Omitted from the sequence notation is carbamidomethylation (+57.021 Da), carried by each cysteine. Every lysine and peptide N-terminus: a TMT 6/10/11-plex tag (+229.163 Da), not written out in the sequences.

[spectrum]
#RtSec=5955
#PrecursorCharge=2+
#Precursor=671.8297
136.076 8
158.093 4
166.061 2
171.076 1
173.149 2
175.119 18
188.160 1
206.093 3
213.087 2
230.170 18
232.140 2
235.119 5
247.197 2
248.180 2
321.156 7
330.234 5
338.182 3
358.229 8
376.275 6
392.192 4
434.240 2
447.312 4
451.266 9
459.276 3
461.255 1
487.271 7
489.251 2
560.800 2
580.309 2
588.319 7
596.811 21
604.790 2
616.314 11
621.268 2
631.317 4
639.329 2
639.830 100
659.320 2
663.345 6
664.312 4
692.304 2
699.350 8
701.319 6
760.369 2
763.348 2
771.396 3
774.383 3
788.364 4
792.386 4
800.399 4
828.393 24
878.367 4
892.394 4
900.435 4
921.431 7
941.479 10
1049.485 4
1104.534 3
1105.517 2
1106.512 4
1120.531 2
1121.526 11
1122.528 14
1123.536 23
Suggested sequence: QEEM(+15.99)ELYR
Posterior probability: 0.99
PTMs: oxidation on M4
Formula: C54[13C]4H92N13[15N]O20S
Matched intensity: 62%
Bonds covered: 7 of 7
Protein match: Apolipoprotein A-I (APOA1, P02647)
Organism: Homo sapiens
Cleavage: one end was not made by the enzyme
Residues the ladder does not order: none
Matched peaks: y1 175.119 | y2 338.182 | y3 451.266 | y4 580.309 | b1 358.229 | b2 487.271 | b3 616.314 | b4 763.348 | b5 892.394 | y1-NH3 158.093 | y2-NH3 321.156 | y3-NH3 434.240 | y5-CH4SO 663.345 | y6-CH4SO 792.386 | y7-CH4SO 921.431 | b4-CH4SO 699.350 | b5-CH4SO 828.393 | b6-CH4SO 941.479 | b7-CH4SO 1104.534 | a1 330.234 | a2 459.276 | a3 588.319 | precursor-CH4SO^2 639.830 | imm. Y 136.076 | intact tag 230.170

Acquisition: The sample was obtained from Homo sapiens. Conditions of this sample: material: lung tissue; clinical group: never-smoker lung adenocarcinoma without EGFR or ALK alteration; extract: tryptic peptides, high-pH reversed-phase fraction, global proteome; fraction: 22. Protease: trypsin. Fragment spectra were generated by HCD and measured on Q Exactive.